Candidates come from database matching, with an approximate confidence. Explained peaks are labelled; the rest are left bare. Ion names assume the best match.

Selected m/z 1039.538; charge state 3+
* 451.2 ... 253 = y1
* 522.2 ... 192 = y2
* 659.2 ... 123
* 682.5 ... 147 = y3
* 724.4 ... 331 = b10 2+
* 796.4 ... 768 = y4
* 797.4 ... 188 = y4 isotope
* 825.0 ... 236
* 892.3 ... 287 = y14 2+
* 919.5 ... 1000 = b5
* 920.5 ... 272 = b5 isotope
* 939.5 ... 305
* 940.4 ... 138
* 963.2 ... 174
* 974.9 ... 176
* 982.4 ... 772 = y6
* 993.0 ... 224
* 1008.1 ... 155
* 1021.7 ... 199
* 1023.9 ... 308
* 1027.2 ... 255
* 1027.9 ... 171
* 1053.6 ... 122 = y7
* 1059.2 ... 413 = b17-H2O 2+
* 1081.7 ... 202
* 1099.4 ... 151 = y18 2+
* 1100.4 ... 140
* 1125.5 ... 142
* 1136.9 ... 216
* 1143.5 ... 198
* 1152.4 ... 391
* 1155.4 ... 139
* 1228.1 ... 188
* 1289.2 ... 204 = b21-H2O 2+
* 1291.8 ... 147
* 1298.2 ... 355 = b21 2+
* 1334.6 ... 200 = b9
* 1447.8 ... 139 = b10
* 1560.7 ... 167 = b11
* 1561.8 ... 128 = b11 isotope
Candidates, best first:
- [TMTpro]-NLC[Carbamidomethyl]NIPC[Carbamidomethyl]SALLSSDITASVNC[Carbamidomethyl]AK[TMTpro] 90%
Mods: a TMTpro tag on the N-terminus, carbamidomethylation on C3, carbamidomethylation on C7, carbamidomethylation on C21 and a TMTpro tag on K23
Matched intensity: 59%
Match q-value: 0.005
Protein: Lysozyme C (LYZ, P00698)
Position in protein: 92-114
Protein's organism: Gallus gallus
Observed mass: 3115.592 Da

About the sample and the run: Species of origin: Homo sapiens. Conditions of this sample: strain: HEK293A; material: cells; extract: streptavidin pulldown of biotinylated proteins; multiplexed conditions: Galphaq(Q209L)-TurboID, Galphaq(wild type)-TurboID, TurboID-CaaX control. Proteins were subjected to digestion with trypsin. Instrument used: Orbitrap Fusion. Fragmentation used: CID. MS2 resolution: low (0.5 m/z tolerance).